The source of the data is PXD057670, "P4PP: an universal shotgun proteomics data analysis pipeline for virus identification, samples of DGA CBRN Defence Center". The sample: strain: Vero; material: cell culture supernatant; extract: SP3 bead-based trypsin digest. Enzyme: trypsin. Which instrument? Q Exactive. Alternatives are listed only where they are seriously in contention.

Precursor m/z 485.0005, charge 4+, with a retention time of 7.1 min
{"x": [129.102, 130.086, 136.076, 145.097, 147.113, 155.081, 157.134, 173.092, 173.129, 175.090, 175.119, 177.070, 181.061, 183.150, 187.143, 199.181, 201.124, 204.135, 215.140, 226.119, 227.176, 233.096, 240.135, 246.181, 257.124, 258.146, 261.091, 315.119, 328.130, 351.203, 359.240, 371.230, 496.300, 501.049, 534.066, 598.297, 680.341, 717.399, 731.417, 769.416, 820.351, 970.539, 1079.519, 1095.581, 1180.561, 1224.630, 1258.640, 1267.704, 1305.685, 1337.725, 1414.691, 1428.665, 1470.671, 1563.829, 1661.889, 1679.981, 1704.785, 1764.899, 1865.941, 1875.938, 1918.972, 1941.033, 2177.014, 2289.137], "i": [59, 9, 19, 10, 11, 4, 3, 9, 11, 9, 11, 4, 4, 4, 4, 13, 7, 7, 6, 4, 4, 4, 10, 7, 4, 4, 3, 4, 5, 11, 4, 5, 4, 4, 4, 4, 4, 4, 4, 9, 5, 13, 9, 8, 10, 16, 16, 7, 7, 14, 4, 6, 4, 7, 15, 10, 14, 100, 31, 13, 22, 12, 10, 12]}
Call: ATCVEKILNKQQDDFGK
Match probability: 0.99
Elemental formula: C83H137N23O28S; Monoisotopic mass: 1935.9724 Da; Error: +0.2 ppm; Explained intensity: 44%; Cleavages seen: 9 of 16; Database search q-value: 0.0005; Order not fixed by the main ion series: V4-E5, N9-D14
Marked peaks: y1-H2O 129.102, y1-NH3 130.086, a2 145.097, y1 147.113, b2-H2O 155.081, b2 173.092, y2 204.135, y3 351.203, int. EKI 371.230, y12++ 717.399, y7-NH3 820.351, y9 1079.519, y11 1305.685, y14 1661.889, y15 1764.899, y16 1865.941